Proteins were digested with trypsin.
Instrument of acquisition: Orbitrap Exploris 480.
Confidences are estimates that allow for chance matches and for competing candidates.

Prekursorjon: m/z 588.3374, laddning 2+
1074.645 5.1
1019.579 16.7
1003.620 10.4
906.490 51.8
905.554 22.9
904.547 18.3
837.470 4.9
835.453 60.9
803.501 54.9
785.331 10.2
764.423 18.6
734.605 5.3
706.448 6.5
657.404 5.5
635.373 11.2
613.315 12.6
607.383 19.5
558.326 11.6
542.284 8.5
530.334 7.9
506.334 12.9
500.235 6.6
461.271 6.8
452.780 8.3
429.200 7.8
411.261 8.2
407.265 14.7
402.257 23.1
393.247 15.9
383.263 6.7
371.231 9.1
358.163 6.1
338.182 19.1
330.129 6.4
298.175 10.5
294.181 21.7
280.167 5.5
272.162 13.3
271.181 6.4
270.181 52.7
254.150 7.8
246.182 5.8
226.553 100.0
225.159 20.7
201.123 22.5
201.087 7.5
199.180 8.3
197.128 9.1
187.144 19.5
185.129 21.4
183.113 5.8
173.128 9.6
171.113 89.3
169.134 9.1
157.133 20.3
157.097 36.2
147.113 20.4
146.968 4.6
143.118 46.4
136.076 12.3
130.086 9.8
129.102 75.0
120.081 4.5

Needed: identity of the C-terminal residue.
Lysine [K].

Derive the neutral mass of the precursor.
(m/z − 1.00728) × 2 = 1174.660 Da.

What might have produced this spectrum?
GVLAAEEVLFK
Estimated confidence: near certain, 99%

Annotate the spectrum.
147.113 = y1, 294.181 = y2, 407.265 = y3, 506.334 = y4, 635.373 = y5, 764.423 = y6, 835.453 = y7, 906.490 = y8, 1019.579 = y9, 157.097 = b2, 270.181 = b3, 130.086 = y1-NH3, 129.102 = a2, 330.129 = internal-AEE, 358.163 = internal-EEV, 429.200 = internal-AEEV, 120.081 = F immonium
Probably mixed in: VAVTPVTLFVK, charge 2, m/z 587.37; its peaks: 171.113 = b2, 246.182 = y2, 371.231 = b4, 393.247 = y3, 607.383 = y5, 706.448 = y6, 803.501 = y7, 904.547 = y8, 1003.620 = y9